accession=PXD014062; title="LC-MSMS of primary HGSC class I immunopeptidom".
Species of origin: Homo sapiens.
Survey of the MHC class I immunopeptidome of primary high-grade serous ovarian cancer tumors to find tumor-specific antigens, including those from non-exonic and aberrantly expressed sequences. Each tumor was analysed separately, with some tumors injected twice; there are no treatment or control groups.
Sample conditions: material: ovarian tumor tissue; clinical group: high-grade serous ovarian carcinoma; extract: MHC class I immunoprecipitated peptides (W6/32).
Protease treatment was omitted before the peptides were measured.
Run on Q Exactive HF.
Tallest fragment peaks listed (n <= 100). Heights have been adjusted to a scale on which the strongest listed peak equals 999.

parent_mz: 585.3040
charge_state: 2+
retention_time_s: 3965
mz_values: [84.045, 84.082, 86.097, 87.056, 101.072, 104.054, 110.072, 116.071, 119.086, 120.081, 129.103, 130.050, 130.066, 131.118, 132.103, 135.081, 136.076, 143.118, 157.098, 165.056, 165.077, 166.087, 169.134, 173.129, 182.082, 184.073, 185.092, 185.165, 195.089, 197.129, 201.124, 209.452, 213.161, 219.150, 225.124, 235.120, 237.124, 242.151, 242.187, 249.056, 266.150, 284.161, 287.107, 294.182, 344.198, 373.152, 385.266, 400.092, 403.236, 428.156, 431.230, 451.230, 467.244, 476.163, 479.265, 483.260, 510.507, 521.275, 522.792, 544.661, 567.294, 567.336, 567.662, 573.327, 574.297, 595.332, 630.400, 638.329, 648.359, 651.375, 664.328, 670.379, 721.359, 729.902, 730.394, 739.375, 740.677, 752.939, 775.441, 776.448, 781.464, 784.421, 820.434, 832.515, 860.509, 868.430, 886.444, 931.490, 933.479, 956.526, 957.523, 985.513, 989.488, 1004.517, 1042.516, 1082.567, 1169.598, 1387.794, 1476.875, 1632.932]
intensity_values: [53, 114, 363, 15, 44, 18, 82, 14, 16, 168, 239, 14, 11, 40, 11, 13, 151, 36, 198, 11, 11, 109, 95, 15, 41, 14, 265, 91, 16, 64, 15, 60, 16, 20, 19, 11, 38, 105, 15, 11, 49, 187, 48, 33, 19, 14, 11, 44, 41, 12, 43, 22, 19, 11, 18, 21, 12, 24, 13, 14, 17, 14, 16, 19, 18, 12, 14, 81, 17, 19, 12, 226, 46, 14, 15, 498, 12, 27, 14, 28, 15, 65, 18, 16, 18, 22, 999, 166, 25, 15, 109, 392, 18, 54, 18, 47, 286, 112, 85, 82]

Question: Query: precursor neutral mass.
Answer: (m/z − 1.00728) × 2 = 1168.593 Da.

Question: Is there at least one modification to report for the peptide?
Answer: Negative.

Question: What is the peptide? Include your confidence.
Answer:
  SPVFTSRSAAF 0.99

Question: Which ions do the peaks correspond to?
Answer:
immonium F 120.081
a2+ 157.098
y1+ 166.087
internal-PV-CO 169.134
b2+ 185.092
internal-PV 197.129
y2+ 237.124
b3-H2O+ 266.150
b3+ 284.161
internal-PVF 344.198
a4+ 403.236
b4+ 431.230
b9++ 467.244
y6+ 638.329
y7-H2O+ 721.359
y7+ 739.375
y8-H2O+ 868.430
y8+ 886.444
b9+ 933.479
y9+ 985.513
b10+ 1004.517
y10+ 1082.567
parent+ 1169.598

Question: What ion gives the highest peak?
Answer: Peak m/z 886.444 -> y8+: the last 8 residues (FTSRSAAF), charge 1+.

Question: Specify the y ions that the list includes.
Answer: y1, y2, y6, y7, y8, y9 and y10.

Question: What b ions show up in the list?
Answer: b2, b3, b4, b9 and b10.

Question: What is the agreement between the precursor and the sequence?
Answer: By calculation the m/z is 585.3011, which means an error of +4.9 ppm.